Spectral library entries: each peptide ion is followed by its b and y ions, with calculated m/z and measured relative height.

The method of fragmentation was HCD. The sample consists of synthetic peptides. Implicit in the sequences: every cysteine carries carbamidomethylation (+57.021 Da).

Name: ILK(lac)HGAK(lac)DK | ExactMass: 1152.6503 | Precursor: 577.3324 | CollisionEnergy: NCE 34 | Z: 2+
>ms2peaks
727.3734 = 100 [y6]
590.3144 = 74 [y5]
927.4894 = 60 [y7]
464.2484 = 56 [y7++]
520.7904 = 42 [y8++]
427.2915 = 24 [b3]
364.1903 = 23 [y6++]
1040.5735 = 14 [y8]
262.1397 = 13 [y2]
462.2558 = 13 [y3]
227.1754 = 11 [b2]
147.1128 = 11 [y1]
1007.5520 = 9 [b8]
533.2930 = 9 [y4]
564.3504 = 6 [b4]
692.4090 = 6 [b6]
892.5251 = 5 [b7]
621.3719 = 2 [b5]
504.2797 = 2 [b8++]

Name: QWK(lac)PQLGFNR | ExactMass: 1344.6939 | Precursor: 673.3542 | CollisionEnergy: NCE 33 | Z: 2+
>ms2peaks
831.4471 = 100 [y7]
1031.5632 = 20 [y8]
493.2518 = 9 [y4]
515.2612 = 9 [b3]
606.3358 = 7 [y5]
175.1190 = 7 [y1]
416.2272 = 6 [y7++]
315.1452 = 5 [b2]
734.3944 = 4 [y6]
289.1619 = 2 [y2]
516.2853 = 2 [y8++]
436.2303 = 1 [y3]
1217.6426 = 1 [y9]

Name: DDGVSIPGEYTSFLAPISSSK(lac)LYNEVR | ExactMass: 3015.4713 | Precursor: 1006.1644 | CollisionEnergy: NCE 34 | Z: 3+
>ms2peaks
1464.7693 = 100 [y12]
1254.6324 = 51 [y10]
1535.8064 = 28 [y13]
288.0826 = 26 [b3]
793.4203 = 22 [y6]
680.3362 = 19 [y5]
1167.6005 = 16 [y9]
175.1190 = 16 [y1]
993.5364 = 15 [y7]
274.1874 = 15 [y2]
1080.5684 = 14 [y8]
517.2729 = 13 [y4]
231.0612 = 11 [b2]
1367.7166 = 10 [y11]
387.1510 = 9 [b4]
732.8883 = 7 [y12++]
474.1831 = 7 [b5]
1648.8905 = 7 [y14]
1795.9589 = 4 [y15]
1882.9908 = 4 [y16]
587.2672 = 4 [b6]
403.2299 = 3 [y3]

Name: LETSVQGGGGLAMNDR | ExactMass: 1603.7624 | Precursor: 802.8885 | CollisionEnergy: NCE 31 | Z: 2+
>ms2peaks
947.4363 = 100 [y10]
175.1190 = 70 [y1]
1075.4949 = 65 [y11]
243.1339 = 47 [b2]
890.4149 = 19 [y9]
606.2664 = 14 [y5]
776.3719 = 13 [y7]
344.1816 = 11 [b3]
833.3934 = 11 [y8]
535.2293 = 10 [y4]
1174.5634 = 9 [y12]
404.1888 = 5 [y3]
1362.6431 = 5 [y14]
719.3505 = 5 [y6]
417.2003 = 5 [y8++]
1261.5953 = 5 [y13]
290.1459 = 5 [y2]
530.2820 = 4 [b5]
772.3835 = 3 [b8]
631.3013 = 2 [y13++]
681.8251 = 2 [y14++]
431.2137 = 1 [b4]
1491.6857 = 1 [y15]

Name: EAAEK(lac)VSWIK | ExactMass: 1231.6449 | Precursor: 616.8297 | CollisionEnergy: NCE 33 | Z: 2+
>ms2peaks
533.3082 = 100 [y4]
201.0870 = 98 [b2]
632.3766 = 89 [y5]
147.1128 = 86 [y1]
832.4927 = 78 [y6]
260.1969 = 61 [y2]
1032.5724 = 57 [y8]
961.5353 = 41 [y7]
446.2762 = 29 [y3]
301.1450 = 18 [b5++]
272.1241 = 15 [b3]
416.7500 = 8 [y6++]
1103.6095 = 6 [y9]
552.3084 = 6 [y9++]
516.7899 = 5 [y8++]
401.1667 = 4 [b4]
481.2713 = 4 [y7++]
601.2828 = 3 [b5]

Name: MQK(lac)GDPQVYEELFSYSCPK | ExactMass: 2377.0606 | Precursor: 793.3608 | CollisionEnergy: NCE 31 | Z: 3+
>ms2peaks
244.1656 = 100 [y2]
857.3822 = 96 [b7]
956.4506 = 88 [b8]
632.2708 = 87 [b5]
478.7289 = 37 [b8++]
460.2224 = 29 [b3]
429.1947 = 29 [b7++]
147.1128 = 22 [y1]
260.1064 = 17 [b2]
1377.5991 = 17 [b11]
365.1654 = 15 [b6++]
560.2606 = 13 [b9++]
517.2439 = 10 [b4]
1119.5139 = 7 [b9]
624.7819 = 6 [b10++]
729.3236 = 6 [b6]
689.3032 = 6 [b11++]
1059.9880 = 4 [y17++]
316.6391 = 4 [b5++]
862.8954 = 2 [b14++]
987.9431 = 2 [b16++]
745.8452 = 1 [b12++]
819.3795 = 1 [b13++]
327.6494 = 1 [y5++]

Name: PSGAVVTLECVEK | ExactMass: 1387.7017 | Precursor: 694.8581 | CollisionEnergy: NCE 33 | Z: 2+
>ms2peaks
313.1506 = 100 [b4]
147.1128 = 99 [y1]
977.4972 = 98 [y8]
878.4288 = 61 [y7]
412.2191 = 51 [b5]
1204.6241 = 50 [y11]
185.0921 = 46 [b2]
242.1135 = 40 [b3]
1291.6562 = 38 [y12]
535.2545 = 34 [y4]
1076.5657 = 30 [y9]
777.3811 = 23 [y6]
664.2971 = 21 [y5]
574.3050 = 14 [y10++]
511.2875 = 14 [b6]
276.1554 = 14 [y2]
375.2238 = 8 [y3]

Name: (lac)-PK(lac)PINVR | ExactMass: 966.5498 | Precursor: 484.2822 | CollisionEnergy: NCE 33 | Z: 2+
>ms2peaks
598.3671 = 100 [y5]
370.1973 = 19 [b2]
798.4832 = 12 [y6]
170.0812 = 7 [b1]
175.1190 = 6 [y1]
299.6872 = 6 [y5++]
388.2303 = 5 [y3]
501.3144 = 4 [y4]
274.1874 = 2 [y2]
399.7452 = 1 [y6++]
467.2500 = 1 [b3]

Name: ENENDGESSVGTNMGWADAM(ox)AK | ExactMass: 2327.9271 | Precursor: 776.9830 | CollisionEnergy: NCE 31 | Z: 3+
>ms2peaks
622.2865 = 100 [y6]
865.3873 = 99 [y8]
147.1128 = 37 [y1]
808.3658 = 36 [y7]
551.2494 = 34 [y5]
244.0928 = 34 [b2]
996.4277 = 25 [y9]
218.1499 = 25 [y2]
436.2224 = 25 [y4]
788.2693 = 22 [b7]
365.1853 = 22 [y3]
1110.4707 = 18 [y10]
1268.5398 = 13 [y12]
602.2053 = 7 [b5]
404.6866 = 5 [y7++]
962.3334 = 5 [b9]
1118.4232 = 3 [b11]
1333.5139 = 3 [b13]
659.2267 = 2 [b6]

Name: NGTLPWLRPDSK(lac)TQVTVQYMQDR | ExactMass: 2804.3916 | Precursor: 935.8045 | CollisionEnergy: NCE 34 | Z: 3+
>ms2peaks
1210.6050 = 100 [y19++]
1040.4829 = 41 [y8]
273.1194 = 29 [b3]
175.1190 = 24 [y1]
1267.6100 = 22 [y10]
840.3669 = 22 [y6]
712.3083 = 17 [y5]
939.4353 = 16 [y7]
1139.5514 = 15 [y9]
172.0717 = 11 [b2]
1267.1470 = 10 [y20++]
1655.8058 = 8 [y13]
549.2449 = 7 [y4]
1012.4969 = 7 [y16++]
1368.6576 = 6 [y11]
1162.0786 = 6 [y18++]
418.2045 = 5 [y3]
938.5207 = 5 [b8]
1437.7485 = 5 [b12]
1069.0389 = 4 [y17++]
290.1459 = 3 [y2]
1258.6338 = 3 [b21++]
1867.8855 = 3 [y15]
1150.6003 = 3 [b10]
1237.6324 = 3 [b11]
1317.6709 = 2 [y21++]
386.2034 = 2 [b4]
1538.7961 = 2 [b13]
619.3198 = 1 [b11++]
782.4196 = 1 [b7]
1666.8547 = 1 [b14]
1346.1816 = 1 [y22++]
719.3779 = 1 [b12++]
275.1261 = 1 [y4++]